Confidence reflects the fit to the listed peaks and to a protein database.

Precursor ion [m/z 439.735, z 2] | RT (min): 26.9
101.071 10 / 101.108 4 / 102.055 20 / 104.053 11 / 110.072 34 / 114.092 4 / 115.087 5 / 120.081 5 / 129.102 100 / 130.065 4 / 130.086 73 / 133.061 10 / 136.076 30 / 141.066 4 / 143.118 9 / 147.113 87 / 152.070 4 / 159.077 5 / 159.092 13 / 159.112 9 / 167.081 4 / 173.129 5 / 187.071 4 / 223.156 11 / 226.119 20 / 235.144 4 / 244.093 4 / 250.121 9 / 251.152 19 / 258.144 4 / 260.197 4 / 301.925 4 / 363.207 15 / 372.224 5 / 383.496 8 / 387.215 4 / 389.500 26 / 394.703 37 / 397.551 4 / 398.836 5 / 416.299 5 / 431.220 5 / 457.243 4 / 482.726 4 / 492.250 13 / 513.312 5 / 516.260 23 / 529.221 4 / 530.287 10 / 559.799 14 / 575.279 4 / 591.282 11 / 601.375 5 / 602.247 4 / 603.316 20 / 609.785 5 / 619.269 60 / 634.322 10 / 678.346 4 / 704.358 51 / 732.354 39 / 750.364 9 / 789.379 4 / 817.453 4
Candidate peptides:
  RVMECLK	0.90
Formula: C36H67N11O10S2; Theoretical neutral mass: 877.4514 Da; Share of listed intensity explained: 55%; Cleavages seen: 4 of 6; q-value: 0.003; Observed mass: 877.455 Da
What each peak is:
m/z 147.113: y1
m/z 260.197: y2
m/z 363.207: y3
m/z 492.250: y4
m/z 387.215: b3
m/z 516.260: b4
m/z 619.269: b5
m/z 732.354: b6
m/z 129.102: y1-H2O
m/z 130.086: y1-NH3
m/z 250.121: b4-NH3^2+
m/z 602.247: b5-NH3
m/z 704.358: a6
m/z 431.220: parent-NH3^2+
m/z 101.108: immonium K
m/z 102.055: immonium E
m/z 104.053: immonium M

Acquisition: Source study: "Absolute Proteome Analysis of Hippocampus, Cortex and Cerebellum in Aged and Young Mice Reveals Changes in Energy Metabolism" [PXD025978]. The sample was sourced from Mus musculus. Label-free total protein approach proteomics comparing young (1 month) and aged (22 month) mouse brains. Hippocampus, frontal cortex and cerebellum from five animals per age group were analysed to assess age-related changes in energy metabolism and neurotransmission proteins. Sample details: strain: C57BL/10J; extract: SDS lysate, MED FASP LysC and trypsin digest. The proteins underwent trypsin digestion. Spectra from Q Exactive HF, fragmentation method HCD.